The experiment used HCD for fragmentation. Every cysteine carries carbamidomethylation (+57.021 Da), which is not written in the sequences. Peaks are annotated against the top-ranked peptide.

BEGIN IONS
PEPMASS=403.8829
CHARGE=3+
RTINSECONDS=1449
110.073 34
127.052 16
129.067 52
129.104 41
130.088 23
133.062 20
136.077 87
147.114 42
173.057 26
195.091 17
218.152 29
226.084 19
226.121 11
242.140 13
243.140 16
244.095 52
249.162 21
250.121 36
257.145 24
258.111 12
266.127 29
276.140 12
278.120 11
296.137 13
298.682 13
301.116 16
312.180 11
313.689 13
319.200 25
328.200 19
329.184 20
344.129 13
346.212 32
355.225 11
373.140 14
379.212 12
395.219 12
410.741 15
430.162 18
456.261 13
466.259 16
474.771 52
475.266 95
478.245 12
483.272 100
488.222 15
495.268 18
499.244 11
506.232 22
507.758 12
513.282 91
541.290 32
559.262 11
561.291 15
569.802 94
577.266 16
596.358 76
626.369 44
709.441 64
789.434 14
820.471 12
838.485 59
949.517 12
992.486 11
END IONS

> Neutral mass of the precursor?
Applying (m/z − 1.00728) × 3 yields 1208.627 Da.

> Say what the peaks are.
  110.07 imm. H
  129.07 b(2)
  129.10 y(1)-H2O
  130.09 y(1)-NH3
  147.11 y(1)
  173.06 int GD
  218.15 y(2)
  226.08 b(3)-H2O
  242.14 y(4)++
  244.10 b(3)
  258.11 int QE
  266.13 int HQ
  298.68 y(5)++
  301.12 int GDQ
  328.20 y(3)-H2O
  329.18 y(3)-NH3
  346.21 y(3)
  355.23 y(6)++
  373.14 int DQE
  379.21 int LHQ
  410.74 y(7)-H2O++
  430.16 int GDQE
  474.77 y(8)-H2O++
  475.27 y(8)-NH3++
  483.27 y(4)
  541.29 y(9)++
  561.29 y(10)-NH3++
  569.80 y(10)++
  596.36 y(5)
  709.44 y(6)
  820.47 y(7)-H2O
  838.49 y(7)
  949.52 y(8)-NH3
  992.49 b(9)

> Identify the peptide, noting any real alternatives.
AGDQELLHQAK 99%